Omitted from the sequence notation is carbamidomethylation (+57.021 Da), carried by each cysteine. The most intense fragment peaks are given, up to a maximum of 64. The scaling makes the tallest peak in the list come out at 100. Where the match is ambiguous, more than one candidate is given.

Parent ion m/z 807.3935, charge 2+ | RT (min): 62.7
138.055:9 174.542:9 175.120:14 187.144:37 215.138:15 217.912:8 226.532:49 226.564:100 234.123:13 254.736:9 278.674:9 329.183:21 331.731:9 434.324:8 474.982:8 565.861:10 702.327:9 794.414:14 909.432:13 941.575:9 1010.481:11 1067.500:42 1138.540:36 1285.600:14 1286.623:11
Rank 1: TLNFAGTDEVVYER (99%)
Formula: C71H108N18O25; Matched intensity: 44%; Order taken from the database: T1-L2, E9-E13
Peaks accounted for:
138.055 9 ?
174.542 9 ?
175.120 14 y1
187.144 37 a2
215.138 15 b2
217.912 8 ?
226.532 49 ?
226.564 100 ?
234.123 13 ?
254.736 9 ?
278.674 9 ?
329.183 21 b3
331.731 9 ?
434.324 8 ?
474.982 8 ?
565.861 10 ?
702.327 9 ?
794.414 14 y6
909.432 13 y7
941.575 9 ?
1010.481 11 y8
1067.500 42 y9
1138.540 36 y10
1285.600 14 y11
1286.623 11 ?

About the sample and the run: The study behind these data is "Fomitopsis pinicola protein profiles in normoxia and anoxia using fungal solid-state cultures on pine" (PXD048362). Sample source (organism): Fomitopsis pinicola. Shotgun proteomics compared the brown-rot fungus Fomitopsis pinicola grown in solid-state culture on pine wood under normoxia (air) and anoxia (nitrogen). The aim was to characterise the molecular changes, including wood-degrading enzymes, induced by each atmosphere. The peptides result from digestion with trypsin. Acquisition was done on Orbitrap Exploris 480.